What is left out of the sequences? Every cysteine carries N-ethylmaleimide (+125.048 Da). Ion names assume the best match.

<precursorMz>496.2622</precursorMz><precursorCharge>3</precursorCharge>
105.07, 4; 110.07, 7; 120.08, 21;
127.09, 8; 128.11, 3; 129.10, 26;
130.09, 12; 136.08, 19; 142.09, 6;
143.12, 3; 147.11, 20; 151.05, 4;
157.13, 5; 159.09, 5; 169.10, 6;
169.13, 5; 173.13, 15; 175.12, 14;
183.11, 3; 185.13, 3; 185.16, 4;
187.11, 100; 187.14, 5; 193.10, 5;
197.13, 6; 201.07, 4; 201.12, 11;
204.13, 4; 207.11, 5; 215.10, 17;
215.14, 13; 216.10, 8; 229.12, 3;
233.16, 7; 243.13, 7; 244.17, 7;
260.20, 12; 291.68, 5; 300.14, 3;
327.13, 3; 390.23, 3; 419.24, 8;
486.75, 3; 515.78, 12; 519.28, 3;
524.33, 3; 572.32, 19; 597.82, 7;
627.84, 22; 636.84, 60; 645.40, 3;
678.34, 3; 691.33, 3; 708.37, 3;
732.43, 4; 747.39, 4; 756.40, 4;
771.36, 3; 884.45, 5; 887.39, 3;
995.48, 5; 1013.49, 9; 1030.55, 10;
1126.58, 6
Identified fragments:
147.11	y1+
260.20	y2+
1030.55	y8+
515.78	y8++
572.32	y9++
636.84	y10++
215.10	b2+
129.10	y1-H2O+
130.09	y1-NH3+
627.84	y10-H2O++
187.11	a2+
201.12	int VE-CO
215.14	int EI-CO
229.12	int VE
243.13	int EI
Suggested sequence: DVEINELREELK (prob. 0.90)
PTMs: none
Molecular formula: C63H107N17O24
Monoisotopic mass: 1485.7675 Da
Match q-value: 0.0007
From protein: Kinesin-like kinetochore motor protein CENP-meta (cmet, Q9NCG0)
Species: Drosophila melanogaster
Precursor neutral mass: 1485.765 Da
Order not shown by the fragments: D1-V2, N5-E10

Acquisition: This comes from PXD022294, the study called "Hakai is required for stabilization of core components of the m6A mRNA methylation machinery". The sample material stems from Drosophila melanogaster. The sample: strain: S2R+; material: cells; genotype: control knockdown (lacZ dsRNA). The protease here was trypsin. Acquisition details: instrument Q Exactive Plus, fragmentation HCD.